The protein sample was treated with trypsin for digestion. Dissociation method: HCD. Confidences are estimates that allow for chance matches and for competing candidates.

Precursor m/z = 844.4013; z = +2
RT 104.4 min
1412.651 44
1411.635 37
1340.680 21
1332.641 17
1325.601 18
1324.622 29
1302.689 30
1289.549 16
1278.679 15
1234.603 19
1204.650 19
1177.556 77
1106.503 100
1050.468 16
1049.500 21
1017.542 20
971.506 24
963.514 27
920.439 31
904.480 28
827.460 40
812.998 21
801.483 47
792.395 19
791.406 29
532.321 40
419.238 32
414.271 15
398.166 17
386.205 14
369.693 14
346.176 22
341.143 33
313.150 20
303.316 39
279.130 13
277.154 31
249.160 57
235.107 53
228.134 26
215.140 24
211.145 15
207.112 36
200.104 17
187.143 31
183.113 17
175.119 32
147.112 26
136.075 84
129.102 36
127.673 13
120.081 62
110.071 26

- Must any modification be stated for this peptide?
  Nope.

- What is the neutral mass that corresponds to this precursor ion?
  Result 1686.788 Da; calc: (m/z − 1.00728) × 2.

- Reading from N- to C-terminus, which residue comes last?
  Arginine, symbol R.

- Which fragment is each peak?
    175.12 y1
  419.24 y3
  532.32 y4
  791.41 y7
  920.44 y8
  1049.50 y9
  1106.50 y10
  1177.56 y11
  1324.62 y12
  1411.64 y13
  277.15 b2
  346.18 b3-H2O
  249.16 a2
  207.11 internal SF-CO
  211.15 internal LP
  235.11 internal SF
  120.08 immonium F
  136.08 immonium Y

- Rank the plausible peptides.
  1) LYSFAGEESGDLPFR	firm, 99%

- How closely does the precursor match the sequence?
  We calculate m/z 844.4018, so the error is -0.5 ppm.

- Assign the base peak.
  m/z 1106.503 = y10; the last 10 residues (GEESGDLPFR), charge 1+.

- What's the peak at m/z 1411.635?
  m/z 1411.635 is assigned as y13, that is, the last 13 residues (SFAGEESGDLPFR), charge 1+.

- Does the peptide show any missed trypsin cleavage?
  None.